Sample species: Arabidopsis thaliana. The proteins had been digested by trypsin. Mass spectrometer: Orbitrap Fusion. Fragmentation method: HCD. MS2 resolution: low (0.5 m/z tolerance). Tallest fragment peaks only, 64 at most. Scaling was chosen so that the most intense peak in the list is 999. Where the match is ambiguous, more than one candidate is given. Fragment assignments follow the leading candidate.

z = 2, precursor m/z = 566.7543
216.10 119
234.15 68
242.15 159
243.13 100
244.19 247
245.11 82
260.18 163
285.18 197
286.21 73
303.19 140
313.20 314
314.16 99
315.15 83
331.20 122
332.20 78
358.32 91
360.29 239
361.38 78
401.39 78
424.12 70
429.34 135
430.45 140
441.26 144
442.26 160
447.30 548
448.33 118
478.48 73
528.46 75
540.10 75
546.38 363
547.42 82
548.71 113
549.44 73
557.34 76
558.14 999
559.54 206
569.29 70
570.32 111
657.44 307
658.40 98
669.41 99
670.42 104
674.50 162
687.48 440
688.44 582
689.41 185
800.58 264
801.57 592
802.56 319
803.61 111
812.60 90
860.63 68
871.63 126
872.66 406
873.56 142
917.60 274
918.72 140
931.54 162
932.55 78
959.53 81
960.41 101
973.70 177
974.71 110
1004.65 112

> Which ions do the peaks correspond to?
ion	m/z
y2	303.19
y3	360.29
y4	447.30
y5	546.38
y6	674.50
y8	860.63
y9	917.60
y10	1004.65
b2	216.10
y2-H2O	285.18
y5-H2O	528.46
y6-NH3	657.44
b4-NH3	313.20
b5-H2O	441.26
b5-NH3	442.26
b6-H2O	569.29
b6-NH3	570.32
b7-NH3	669.41
b10-H2O	959.53
b10-NH3	960.41
p-H2O(2+)	558.14
y3 13C	361.38
y4 13C	448.33
y5 13C	547.42
y6-NH3 13C	658.40
y9 13C	918.72

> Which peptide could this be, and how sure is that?
QSGGEQVSGFH
Estimated probability: 99%

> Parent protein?
Putative serine protease-like protein (Q8RWB6), residues 318 to 328 (shared; other genes: 2).

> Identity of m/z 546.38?
That's y5 at m/z 546.38, in other words the last 5 residues (VSGFH), charge 1+.

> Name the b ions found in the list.
b2.